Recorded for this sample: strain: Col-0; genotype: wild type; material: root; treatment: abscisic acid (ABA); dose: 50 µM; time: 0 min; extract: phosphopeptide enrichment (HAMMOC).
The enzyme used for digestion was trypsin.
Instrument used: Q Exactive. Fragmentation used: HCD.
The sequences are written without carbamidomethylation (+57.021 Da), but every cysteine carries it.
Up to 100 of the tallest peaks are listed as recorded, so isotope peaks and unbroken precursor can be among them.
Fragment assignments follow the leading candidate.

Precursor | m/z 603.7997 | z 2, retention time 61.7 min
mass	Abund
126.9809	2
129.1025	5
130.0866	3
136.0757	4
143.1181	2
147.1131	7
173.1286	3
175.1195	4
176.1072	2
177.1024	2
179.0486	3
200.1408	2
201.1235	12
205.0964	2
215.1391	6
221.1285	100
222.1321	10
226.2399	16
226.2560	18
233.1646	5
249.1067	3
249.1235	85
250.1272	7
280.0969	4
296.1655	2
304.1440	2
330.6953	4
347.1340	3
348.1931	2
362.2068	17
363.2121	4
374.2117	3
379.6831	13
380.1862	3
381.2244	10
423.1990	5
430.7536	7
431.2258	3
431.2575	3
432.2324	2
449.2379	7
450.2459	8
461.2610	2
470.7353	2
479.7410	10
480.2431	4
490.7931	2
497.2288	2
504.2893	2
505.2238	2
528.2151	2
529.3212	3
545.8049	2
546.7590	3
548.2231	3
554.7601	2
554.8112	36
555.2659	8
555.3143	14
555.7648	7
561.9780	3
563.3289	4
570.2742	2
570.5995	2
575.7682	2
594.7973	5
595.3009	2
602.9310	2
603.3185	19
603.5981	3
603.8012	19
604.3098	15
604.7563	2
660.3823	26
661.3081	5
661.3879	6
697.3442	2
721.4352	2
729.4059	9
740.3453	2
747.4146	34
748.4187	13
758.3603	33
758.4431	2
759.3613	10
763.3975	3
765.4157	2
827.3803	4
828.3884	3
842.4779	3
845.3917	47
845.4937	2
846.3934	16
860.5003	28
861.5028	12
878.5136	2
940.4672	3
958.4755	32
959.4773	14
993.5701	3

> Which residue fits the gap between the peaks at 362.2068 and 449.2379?
The distance between the peaks is 87.0311, which fits the residue mass of serine (S), 87.0320.

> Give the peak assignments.
147.1131 (y1), 381.2244 (y3), 548.2231 (y4), 661.3081 (y5), 758.3603 (y6), 379.6831 (y6++), 845.3917 (y7), 423.1990 (y7++), 958.4755 (y8), 479.7410 (y8++), 249.1235 (b2), 362.2068 (b3), 449.2379 (b4), 129.1025 (y1-H2O), 130.0866 (y1-NH3), 363.2121 (y3-H2O), 450.2459 (y4-H3PO4), 563.3289 (y5-H3PO4), 660.3823 (y6-H3PO4), 740.3453 (y6-H2O), 330.6953 (y6-H3PO4++), 747.4146 (y7-H3PO4), 827.3803 (y7-H2O), 374.2117 (y7-H3PO4++), 860.5003 (y8-H3PO4), 940.4672 (y8-H2O), 430.7536 (y8-H3PO4++), 470.7353 (y8-H2O++), 504.2893 (y9-H3PO4++), 431.2258 (b4-H2O), 221.1285 (a2), 554.8112 (p-H3PO4++), 594.7973 (p-H2O++), 603.8012 (p++), 173.1286 (internal IS-CO), 201.1235 (internal IS), 348.1931 (internal FIS), 222.1321 (a2 13C), 250.1272 (b2 13C), 380.1862 (y6++ 13C), 431.2575 (y8-H3PO4++ 13C), 480.2431 (y8++ 13C), 555.3143 (p-H3PO4++ 13C), 595.3009 (p-H2O++ 13C), 661.3879 (y6-H3PO4 13C), 748.4187 (y7-H3PO4 13C), 759.3613 (y6 13C), 828.3884 (y7-H2O 13C), 846.3934 (y7 13C), 861.5028 (y8-H3PO4 13C), 959.4773 (y8 13C)

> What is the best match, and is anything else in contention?
TFISPLS[Phospho]PHK [confident]

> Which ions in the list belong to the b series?
b2, b3 and b4.